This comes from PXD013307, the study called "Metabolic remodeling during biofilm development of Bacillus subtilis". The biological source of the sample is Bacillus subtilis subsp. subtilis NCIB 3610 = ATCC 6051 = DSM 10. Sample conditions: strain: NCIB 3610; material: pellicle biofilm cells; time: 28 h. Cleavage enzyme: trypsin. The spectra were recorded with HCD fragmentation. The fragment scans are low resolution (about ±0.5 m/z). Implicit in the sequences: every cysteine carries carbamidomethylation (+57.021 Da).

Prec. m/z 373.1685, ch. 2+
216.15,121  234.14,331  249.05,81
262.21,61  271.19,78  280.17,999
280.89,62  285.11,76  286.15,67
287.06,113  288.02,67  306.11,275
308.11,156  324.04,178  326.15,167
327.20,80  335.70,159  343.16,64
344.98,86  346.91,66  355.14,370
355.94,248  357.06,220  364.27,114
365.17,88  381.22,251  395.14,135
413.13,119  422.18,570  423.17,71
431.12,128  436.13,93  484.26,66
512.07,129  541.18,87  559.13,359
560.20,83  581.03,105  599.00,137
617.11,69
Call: GEHGMSK
Confidence: 99%
Formula: C29H48N10O11S | Precursor mass error: -0.0 ppm | Matched intensity: 55% | Cleavages seen: 5 of 6 | Organism: Bacillus subtilis | Neutral mass: 744.322 Da | Residues the ladder does not order: G1-E2
Peak annotations: 280.17 is y(5)²⁺, 422.18 is y(4), 559.13 is y(5), 234.14 is y(2), 306.11 is b(3)-H2O, 381.22 is b(4), 324.04 is b(3), 599.00 is b(6), 512.07 is b(5), 216.15 is y(2)-H2O, 364.27 is parent-H2O²⁺, 541.18 is y(5)-H2O, 560.20 is y(5) 13C, 423.17 is y(4) 13C